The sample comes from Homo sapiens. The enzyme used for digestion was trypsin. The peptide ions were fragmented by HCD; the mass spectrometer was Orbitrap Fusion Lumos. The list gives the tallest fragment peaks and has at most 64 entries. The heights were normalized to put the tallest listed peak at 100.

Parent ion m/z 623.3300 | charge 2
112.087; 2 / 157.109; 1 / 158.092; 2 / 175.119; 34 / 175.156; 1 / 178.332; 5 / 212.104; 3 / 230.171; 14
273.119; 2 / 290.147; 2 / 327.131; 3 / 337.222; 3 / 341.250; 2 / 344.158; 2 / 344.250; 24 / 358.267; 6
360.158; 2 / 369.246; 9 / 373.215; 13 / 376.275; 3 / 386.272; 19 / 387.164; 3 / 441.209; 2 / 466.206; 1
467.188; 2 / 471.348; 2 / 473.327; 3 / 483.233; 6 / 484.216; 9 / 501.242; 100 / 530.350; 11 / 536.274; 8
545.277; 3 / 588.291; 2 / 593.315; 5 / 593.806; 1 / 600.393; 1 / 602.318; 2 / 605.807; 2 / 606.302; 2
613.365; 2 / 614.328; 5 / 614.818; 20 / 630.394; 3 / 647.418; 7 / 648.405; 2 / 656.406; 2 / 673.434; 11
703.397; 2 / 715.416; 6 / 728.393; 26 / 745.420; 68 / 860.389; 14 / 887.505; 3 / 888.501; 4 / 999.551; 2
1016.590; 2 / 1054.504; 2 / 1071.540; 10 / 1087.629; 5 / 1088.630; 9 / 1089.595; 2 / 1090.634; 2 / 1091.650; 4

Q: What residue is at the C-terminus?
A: R, that is, arginine.

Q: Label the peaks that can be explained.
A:
112.087 → immonium R-NH3
157.109 → y1-H2O
158.092 → y1-NH3
175.119 → y1
212.104 → int(PN)
230.171 → whole tag
273.119 → y2-NH3
290.147 → y2
327.131 → int(DPN)
360.158 → int(PFD)
373.215 → b4(2+)
386.272 → b1
387.164 → y3-NH3
483.233 → y4-H2O
484.216 → y4-NH3
501.242 → y4
536.274 → b7(2+)
613.365 → b3-NH3
614.328 → p-H2O(2+)
614.818 → p-NH3(2+)
630.394 → b3
728.393 → b4-NH3
745.420 → b4
860.389 → y7
1071.540 → b7

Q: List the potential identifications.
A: [TMT6plex]-RPFDPNDR
Estimated confidence: 99%